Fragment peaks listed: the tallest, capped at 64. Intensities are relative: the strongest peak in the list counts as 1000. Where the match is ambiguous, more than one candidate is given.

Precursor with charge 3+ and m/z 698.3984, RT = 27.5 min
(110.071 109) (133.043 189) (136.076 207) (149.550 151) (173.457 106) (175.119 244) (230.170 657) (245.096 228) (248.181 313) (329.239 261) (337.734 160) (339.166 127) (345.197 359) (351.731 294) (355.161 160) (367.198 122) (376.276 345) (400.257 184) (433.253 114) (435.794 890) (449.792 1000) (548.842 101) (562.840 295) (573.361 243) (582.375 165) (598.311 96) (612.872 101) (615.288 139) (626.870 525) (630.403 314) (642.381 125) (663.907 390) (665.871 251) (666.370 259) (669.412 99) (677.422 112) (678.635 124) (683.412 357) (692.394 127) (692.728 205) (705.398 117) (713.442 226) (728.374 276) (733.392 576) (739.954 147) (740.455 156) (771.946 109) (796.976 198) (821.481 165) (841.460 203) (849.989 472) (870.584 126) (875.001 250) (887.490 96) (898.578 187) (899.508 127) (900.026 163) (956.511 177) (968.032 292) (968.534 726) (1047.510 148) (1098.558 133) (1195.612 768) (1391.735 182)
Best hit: [TMT6plex]-DK[TMT6plex]PVPEQILNYYR
P(correct): 99%
Next best: none found
Modified residues: a TMT 6/10/11-plex tag on the N-terminus and a TMT 6/10/11-plex tag on K2
Theoretical neutral mass: 2092.1723 Da
Error: +0.5 ppm
Cleavages seen: 11 of 12
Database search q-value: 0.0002
Protein: Dedicator of cytokinesis protein 5 (DOCK5, Q9H7D0)
Location: 1443-1455
Organism: Homo sapiens
Precursor neutral mass: 2092.173 Da
Marked peaks: {"immonium Y": 136.076, "y1": 175.119, "cleaved tag": 230.170, "b1": 345.197, "b2++": 351.731, "int. PEQ": 355.161, "b3++": 400.257, "b4++": 449.792, "b6++": 562.840, "y9++": 598.311, "y4": 615.288, "b7++": 626.870, "b8++": 683.412, "p-H2O+++": 692.394, "p-NH3+++": 692.728, "y5": 728.374, "b9++": 739.954, "b9++ isotope": 740.455, "b10++": 796.976, "y6": 841.460, "a4": 870.584, "y12++": 875.001, "b4": 898.578, "y8": 1098.558, "y9": 1195.612, "y11": 1391.735}

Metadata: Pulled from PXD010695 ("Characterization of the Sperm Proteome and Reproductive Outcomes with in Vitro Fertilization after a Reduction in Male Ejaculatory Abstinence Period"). Sample: Homo sapiens. Conditions of this sample: material: sperm from semen; clinical group: normal. Enzymatic digestion was performed using trypsin. Acquisition: HCD on Orbitrap Fusion.